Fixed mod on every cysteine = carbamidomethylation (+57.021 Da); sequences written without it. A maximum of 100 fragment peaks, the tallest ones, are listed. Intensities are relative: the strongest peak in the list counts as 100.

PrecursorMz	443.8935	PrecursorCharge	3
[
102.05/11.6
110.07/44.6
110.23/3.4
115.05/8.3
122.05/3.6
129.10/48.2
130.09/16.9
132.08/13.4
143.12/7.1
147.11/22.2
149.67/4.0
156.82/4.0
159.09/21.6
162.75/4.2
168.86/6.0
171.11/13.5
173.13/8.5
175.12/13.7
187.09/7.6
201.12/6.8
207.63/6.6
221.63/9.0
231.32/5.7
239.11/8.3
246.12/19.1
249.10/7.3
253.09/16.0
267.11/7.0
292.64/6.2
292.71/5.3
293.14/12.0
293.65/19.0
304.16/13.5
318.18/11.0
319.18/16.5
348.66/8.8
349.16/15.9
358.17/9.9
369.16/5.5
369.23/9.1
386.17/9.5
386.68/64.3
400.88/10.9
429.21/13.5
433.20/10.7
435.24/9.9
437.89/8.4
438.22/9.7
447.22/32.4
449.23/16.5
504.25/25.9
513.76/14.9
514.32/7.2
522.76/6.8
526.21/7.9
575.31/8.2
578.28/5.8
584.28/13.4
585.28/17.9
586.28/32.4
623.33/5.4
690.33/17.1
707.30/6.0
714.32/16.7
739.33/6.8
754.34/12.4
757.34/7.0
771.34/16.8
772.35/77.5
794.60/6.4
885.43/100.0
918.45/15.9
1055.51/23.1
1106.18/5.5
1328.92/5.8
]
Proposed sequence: ERRPTWAEER
Probability: 99%
PTMs: none; Mass error: +0.1 ppm; Observed mass: 1328.659 Da; Stretches of unproven order: P4-T5
Labelled peaks:
102.05	a1+
159.09	imm W
175.12	y1+
221.63	b3++
304.16	y2+
400.88	y9+++
433.20	y3+
437.89	p-H2O+++
438.22	p-NH3+++
504.25	y4+
513.76	b8++
522.76	y8++
578.28	b9++
623.33	b5-NH3+
690.33	y5+

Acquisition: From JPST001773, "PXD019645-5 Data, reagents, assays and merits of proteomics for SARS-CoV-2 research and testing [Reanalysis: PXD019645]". Proteolysis: trypsin. Measured on Orbitrap Fusion Lumos.